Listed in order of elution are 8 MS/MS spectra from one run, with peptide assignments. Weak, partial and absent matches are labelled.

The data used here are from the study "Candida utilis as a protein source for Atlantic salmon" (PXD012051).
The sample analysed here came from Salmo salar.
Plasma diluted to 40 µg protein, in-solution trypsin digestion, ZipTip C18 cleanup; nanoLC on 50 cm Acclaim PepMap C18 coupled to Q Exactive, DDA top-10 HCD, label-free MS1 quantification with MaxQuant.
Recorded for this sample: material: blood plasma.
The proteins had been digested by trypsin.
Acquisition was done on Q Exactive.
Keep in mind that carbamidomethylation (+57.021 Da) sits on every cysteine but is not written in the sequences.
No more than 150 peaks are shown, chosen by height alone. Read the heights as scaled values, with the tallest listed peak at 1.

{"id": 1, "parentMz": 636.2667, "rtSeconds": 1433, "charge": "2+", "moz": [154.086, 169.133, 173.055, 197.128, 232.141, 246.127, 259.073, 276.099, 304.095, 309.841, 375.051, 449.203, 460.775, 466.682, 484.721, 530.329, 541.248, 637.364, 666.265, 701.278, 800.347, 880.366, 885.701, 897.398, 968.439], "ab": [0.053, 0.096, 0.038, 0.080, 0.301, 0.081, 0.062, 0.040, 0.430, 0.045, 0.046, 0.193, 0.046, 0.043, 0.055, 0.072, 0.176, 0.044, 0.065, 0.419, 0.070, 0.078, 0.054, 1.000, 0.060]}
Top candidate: DGMAPVCGHDGR (99%)
Monoisotopic mass: 1270.5183 Da
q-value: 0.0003
Protein match: LOW QUALITY PROTEIN: complement factor I (cfi, A0ABM3EF61)
Protein's organism: Salmo salar
Neutral mass: 1270.519 Da
Identified fragments:
- y8, 897.398
- b3, 304.095
- y6, 701.278
- y2, 232.141
- y8^2, 449.203
- y5, 541.248
- internal PV-CO, 169.133
- internal PV, 197.128
- y8-NH3, 880.366
- y7, 800.347
- internal PVCGHD, 666.265
- y9, 968.439
- y9^2, 484.721
- a3, 276.099
- b2, 173.055

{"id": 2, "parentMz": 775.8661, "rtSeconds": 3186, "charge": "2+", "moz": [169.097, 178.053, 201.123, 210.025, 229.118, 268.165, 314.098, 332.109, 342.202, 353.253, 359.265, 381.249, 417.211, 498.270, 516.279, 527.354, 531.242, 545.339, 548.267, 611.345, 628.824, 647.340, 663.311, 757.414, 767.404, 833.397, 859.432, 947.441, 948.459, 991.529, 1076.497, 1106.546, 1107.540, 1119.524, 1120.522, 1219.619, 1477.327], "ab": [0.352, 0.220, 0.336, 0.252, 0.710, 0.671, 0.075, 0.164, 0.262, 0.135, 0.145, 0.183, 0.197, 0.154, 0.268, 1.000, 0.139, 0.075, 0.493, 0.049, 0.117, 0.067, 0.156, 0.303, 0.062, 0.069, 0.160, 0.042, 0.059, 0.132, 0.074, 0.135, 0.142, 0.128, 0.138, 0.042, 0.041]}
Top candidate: DTDIDAYPDEKLR (90%)
Monoisotopic mass: 1549.7260 Da
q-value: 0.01
Protein match: Thrombospondin-4a (thbs4a, A0A1S3PF42)
Protein's organism: Salmo salar
Neutral mass: 1549.718 Da
Identified fragments:
- y6, 757.414
- b3, 332.109
- y9 M+1, 1107.540
- y9, 1106.546
- y8, 991.529
- y4, 545.339
- b3-H2O, 314.098
- y10, 1219.619

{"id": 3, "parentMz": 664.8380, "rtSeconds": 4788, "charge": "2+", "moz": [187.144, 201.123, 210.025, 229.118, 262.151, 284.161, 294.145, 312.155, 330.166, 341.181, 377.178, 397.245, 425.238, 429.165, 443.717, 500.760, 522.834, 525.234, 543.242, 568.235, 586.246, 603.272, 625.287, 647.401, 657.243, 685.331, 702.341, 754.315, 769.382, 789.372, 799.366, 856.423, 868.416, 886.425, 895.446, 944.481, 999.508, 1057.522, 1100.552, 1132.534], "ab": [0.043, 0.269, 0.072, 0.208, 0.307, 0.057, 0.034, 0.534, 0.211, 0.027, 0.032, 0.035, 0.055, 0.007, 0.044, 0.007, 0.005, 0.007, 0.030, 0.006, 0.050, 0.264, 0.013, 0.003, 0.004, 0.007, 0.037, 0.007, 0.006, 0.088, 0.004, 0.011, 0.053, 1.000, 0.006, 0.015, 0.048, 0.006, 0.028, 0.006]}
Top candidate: DLTLPSVPEDSR (99%)
Monoisotopic mass: 1327.6620 Da
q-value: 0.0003
Protein match: Venom factor isoform X1 (LOC106592053, A0ABM3DZ83)
Protein's organism: Salmo salar
Neutral mass: 1327.661 Da
Identified fragments:
- y8, 886.425
- b3-H2O, 312.155
- y2, 262.151
- a2, 201.123
- y5, 603.272
- b3, 330.166
- b2, 229.118
- y7, 789.372
- internal PSV, 284.161
- b4-H2O, 425.238
- y8-H2O, 868.416
- y5-NH3, 586.246
- y9, 999.508
- y8^2, 443.717
- y6, 702.341
- internal LPSV, 397.245
- y3, 377.178
- y10, 1100.552

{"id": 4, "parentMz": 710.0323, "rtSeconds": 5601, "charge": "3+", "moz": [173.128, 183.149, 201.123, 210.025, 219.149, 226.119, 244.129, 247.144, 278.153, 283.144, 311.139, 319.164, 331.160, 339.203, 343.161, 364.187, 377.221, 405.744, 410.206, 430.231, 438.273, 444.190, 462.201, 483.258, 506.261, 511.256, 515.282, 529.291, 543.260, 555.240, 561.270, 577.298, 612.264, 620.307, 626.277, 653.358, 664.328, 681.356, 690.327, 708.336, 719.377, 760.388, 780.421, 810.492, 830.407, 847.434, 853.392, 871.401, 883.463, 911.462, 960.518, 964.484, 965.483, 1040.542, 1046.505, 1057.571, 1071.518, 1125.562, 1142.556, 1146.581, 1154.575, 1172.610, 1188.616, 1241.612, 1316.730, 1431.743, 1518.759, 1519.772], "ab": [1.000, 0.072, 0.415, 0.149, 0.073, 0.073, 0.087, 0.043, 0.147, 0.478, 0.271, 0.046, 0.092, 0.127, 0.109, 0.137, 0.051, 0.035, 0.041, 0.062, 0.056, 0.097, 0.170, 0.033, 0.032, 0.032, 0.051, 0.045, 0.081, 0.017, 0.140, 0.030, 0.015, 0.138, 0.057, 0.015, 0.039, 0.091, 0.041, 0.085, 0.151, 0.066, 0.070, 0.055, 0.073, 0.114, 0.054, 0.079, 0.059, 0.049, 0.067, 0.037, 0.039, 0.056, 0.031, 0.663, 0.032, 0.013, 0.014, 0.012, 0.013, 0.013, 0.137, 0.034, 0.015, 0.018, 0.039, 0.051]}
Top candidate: TVYFVSDKMPLQVNEVMK (99%)
Monoisotopic mass: 2127.0744 Da
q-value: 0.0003
Neutral mass: 2127.075 Da
Identified fragments:
- a2, 173.128
- y9, 1057.571
- internal YF-CO, 283.144
- b2, 201.123
- internal YF, 311.139
- internal SDKM, 462.201
- y6, 719.377
- y2, 278.153
- y5, 620.307
- y10, 1188.616
- b3, 364.187
- internal PLQ, 339.203
- y7, 847.434
- internal VNE, 343.161
- internal SDK, 331.160
- internal PLQVNE, 681.356
- internal DK, 244.129
- internal FV-CO, 219.149
- y7-NH3, 830.407
- y8, 960.518
- internal VSDK, 430.231
- internal PLQV, 438.273
- y9-NH3, 1040.542
- y13 M+1, 1519.772
- y3, 377.221
- y9^2, 529.291
- internal FV, 247.144
- internal VYF, 410.206
- y13, 1518.759
- y16^2, 964.484
- a4, 483.258
- b9, 1071.518
- y4, 506.261
- b4, 511.256
- y12, 1431.743

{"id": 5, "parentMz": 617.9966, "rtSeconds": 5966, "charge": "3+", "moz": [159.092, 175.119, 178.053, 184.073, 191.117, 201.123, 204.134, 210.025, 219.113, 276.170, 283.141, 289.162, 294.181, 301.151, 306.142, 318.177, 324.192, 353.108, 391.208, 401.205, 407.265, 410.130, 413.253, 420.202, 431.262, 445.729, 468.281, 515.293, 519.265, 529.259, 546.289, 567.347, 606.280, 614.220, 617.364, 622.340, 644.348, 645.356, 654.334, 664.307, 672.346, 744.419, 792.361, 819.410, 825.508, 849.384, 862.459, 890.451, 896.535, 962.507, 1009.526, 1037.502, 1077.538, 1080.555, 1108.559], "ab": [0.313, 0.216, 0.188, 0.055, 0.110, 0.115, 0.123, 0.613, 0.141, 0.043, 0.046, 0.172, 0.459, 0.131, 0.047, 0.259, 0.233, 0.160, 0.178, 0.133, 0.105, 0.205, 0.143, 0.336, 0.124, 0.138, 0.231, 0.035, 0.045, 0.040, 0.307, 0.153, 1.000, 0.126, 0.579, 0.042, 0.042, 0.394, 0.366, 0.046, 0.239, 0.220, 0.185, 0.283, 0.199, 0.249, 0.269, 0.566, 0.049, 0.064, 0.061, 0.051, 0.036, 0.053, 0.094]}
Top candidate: RSFPPSFAFAVVDINGK (99%)
Monoisotopic mass: 1850.9679 Da
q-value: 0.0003
Protein match: Complement C4 (LOC106573398, A0ABM3EVL7)
Protein's organism: Salmo salar
Neutral mass: 1850.968 Da
Identified fragments:
- b8, 890.451
- y6, 645.356
- b6-H2O, 654.334
- y5, 546.289
- b7, 819.410
- a8, 862.459
- y3, 318.177
- b6, 672.346
- y7, 744.419
- b3, 391.208
- y4-H2O, 413.253
- b8^2, 445.729
- b7-H2O^2, 401.205
- y3-NH3, 301.151
- y4, 431.262
- y2, 204.134
- b10, 1108.559
- a10, 1080.555
- internal SFA, 306.142
- b9^2, 519.265
- a6, 644.348
- y5-NH3, 529.259

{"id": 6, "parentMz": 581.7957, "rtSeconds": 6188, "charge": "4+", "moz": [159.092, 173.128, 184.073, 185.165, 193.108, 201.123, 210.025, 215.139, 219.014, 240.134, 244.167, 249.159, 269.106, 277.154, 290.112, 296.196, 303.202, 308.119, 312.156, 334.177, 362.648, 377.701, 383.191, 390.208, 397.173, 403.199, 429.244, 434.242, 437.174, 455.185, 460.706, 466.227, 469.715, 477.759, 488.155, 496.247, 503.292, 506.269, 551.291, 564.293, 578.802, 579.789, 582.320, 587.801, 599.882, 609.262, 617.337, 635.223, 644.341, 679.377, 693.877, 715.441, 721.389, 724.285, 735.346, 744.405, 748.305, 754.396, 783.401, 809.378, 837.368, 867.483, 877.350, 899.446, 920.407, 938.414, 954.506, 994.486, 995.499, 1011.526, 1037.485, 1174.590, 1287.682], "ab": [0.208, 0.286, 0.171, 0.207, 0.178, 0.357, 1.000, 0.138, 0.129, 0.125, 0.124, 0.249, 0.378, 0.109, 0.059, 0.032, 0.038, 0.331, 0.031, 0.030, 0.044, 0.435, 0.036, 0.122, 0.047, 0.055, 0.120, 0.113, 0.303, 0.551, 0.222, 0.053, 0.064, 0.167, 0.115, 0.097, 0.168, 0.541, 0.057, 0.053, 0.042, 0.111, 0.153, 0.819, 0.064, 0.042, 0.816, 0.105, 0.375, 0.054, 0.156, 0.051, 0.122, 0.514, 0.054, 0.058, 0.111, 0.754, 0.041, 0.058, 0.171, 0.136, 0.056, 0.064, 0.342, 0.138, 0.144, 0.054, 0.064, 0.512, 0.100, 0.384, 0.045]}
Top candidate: HMWPGDLTVIYGSLHNLNTR (99%)
Monoisotopic mass: 2323.1532 Da
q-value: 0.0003
Protein match: Alpha-amylase (LOC100136478, A0ABM3EGJ1)
Protein's organism: Salmo salar
Neutral mass: 2323.154 Da
Identified fragments:
- y10^2, 587.801
- y5, 617.337
- y6, 754.396
- b3, 455.185
- y9^2, 506.269
- b6, 724.285
- y9, 1011.526
- y6^2, 377.701
- y10, 1174.590
- b2, 269.106
- y11^2, 644.341
- internal TV, 201.123
- b8-H2O, 920.407
- b3-H2O, 437.174
- internal TV-CO, 173.128
- internal IY-CO, 249.159
- b8-H2O^2, 460.706
- imm(W), 159.092
- b7, 837.368
- y4, 503.292
- y8^2, 477.759
- y12^2, 693.877
- y8, 954.506
- b8, 938.414
- internal LT, 215.139
- y7, 867.483
- y3, 390.208
- y7^2, 434.242
- internal IY, 277.154
- b9, 1037.485
- b8^2, 469.715
- y13^2, 744.405
- a7, 809.378
- y11, 1287.682
- b6^2, 362.648
- y10-H2O^2, 578.802
- b5, 609.262
- internal PGDL, 383.191
- internal IYG, 334.177

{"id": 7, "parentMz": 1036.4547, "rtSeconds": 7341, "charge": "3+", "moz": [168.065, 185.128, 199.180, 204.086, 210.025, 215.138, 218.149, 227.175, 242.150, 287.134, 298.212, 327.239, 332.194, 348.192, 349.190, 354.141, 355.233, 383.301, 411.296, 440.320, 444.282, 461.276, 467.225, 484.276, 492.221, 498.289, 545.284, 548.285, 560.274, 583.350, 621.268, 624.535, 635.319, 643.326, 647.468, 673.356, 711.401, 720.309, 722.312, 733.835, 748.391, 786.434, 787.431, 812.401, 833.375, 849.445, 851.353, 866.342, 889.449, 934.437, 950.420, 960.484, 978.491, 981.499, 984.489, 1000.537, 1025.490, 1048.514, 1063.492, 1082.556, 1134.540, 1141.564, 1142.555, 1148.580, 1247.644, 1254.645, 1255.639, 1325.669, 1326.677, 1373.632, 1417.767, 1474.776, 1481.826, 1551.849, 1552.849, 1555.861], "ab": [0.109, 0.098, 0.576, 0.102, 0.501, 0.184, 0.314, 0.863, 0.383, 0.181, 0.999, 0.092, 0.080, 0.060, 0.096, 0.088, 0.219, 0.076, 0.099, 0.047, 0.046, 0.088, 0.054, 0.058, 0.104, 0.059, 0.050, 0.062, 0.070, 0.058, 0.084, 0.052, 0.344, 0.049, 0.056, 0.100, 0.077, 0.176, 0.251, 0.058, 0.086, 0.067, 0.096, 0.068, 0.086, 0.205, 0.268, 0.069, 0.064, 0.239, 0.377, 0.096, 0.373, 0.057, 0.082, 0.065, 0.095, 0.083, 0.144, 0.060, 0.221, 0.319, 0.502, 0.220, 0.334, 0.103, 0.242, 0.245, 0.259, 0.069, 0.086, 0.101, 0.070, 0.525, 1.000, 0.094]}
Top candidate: ITSGYM(+15.99)MMTGMYYNAELAIVETECNAK (25%); ITSGYMM(+15.99)MTGMYYNAELAIVETECNAK (25%); ITSGYMMM(+15.99)TGMYYNAELAIVETECNAK (20%); ITSGYMMMTGM(+15.99)YYNAELAIVETECNAK (15%)
Positional isomers that this scan does not fully resolve.
Protein match: Alpha-2-HS-glycoprotein 1 (ahsg1, A0A1S3KKE9)
Protein's organism: Salmo salar
Neutral mass: 3106.342 Da
Identified fragments for the leading candidate:
- y8, 950.420
- y2, 218.149
- y7, 851.353
- y6, 722.312
- y10, 1134.540
- b2, 215.138
- y4, 492.221
- y5, 621.268
- y3, 332.194

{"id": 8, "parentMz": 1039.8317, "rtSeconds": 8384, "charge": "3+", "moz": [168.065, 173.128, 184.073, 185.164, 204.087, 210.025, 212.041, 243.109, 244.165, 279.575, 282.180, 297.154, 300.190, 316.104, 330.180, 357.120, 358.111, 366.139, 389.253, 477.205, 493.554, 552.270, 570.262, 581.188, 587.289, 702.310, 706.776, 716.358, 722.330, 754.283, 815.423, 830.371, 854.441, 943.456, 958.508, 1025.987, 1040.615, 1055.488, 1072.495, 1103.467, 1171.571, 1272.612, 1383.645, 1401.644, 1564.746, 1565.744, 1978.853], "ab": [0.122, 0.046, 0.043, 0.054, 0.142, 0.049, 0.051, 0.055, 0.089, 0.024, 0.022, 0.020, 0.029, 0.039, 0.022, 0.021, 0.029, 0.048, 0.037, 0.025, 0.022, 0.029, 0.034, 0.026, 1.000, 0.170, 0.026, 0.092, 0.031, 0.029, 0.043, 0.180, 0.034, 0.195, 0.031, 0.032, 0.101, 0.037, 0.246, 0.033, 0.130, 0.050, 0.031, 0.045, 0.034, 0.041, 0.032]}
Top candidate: IVSLDASFLSFNQMYETVELQDPNSNR (90%)
Monoisotopic mass: 3116.4761 Da
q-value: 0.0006
Protein match: Alpha-2-macroglobulin (LOC106580937, A0ABM3DLD8)
Protein's organism: Salmo salar
Neutral mass: 3116.473 Da
Identified fragments:
- y5, 587.289
- y9, 1072.495
- y8, 943.456
- y7, 830.371
- y6, 702.310
- y10, 1171.571
- internal NQ, 243.109
- a2, 185.164
- y11, 1272.612
- y12, 1401.644
- b8-H2O, 815.423
- y5-NH3, 570.262
- y12-H2O, 1383.645
- b3, 300.190
- internal SFNQ, 477.205
- b3-H2O, 282.180